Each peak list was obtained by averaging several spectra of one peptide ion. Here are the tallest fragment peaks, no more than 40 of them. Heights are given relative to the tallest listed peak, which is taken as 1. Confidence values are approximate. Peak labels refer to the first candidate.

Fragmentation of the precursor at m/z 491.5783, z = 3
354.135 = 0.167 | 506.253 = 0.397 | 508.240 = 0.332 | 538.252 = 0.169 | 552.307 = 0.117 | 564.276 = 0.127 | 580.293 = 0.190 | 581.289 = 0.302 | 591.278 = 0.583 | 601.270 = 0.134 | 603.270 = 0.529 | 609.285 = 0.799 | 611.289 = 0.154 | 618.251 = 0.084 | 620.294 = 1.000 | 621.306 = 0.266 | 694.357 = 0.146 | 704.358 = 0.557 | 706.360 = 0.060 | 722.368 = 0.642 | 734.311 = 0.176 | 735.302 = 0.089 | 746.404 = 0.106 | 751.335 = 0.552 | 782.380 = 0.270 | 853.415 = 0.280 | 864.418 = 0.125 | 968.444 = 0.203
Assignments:
m/z 506.253: y4
m/z 620.294: y5
m/z 751.335: y6
m/z 864.418: y7
m/z 508.240: b5
m/z 609.285: b6
m/z 722.368: b7
m/z 853.415: b8
m/z 603.270: y5-NH3
m/z 734.311: y6-NH3
m/z 591.278: b6-H2O
m/z 704.358: b7-H2O
m/z 581.289: a6
m/z 354.135: internal HDT
m/z 621.306: y5 isotope
m/z 735.302: y6-NH3 isotope
Best hit: AAIHDTIMNFPDK (confidence 90%)
Modifications: none
Chemical formula: C65H101N17O20S
Order not fixed by the main ion series: A1-D5, F10-K13

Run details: The sample was prepared from Zea mays. The spectra were recorded with CID fragmentation.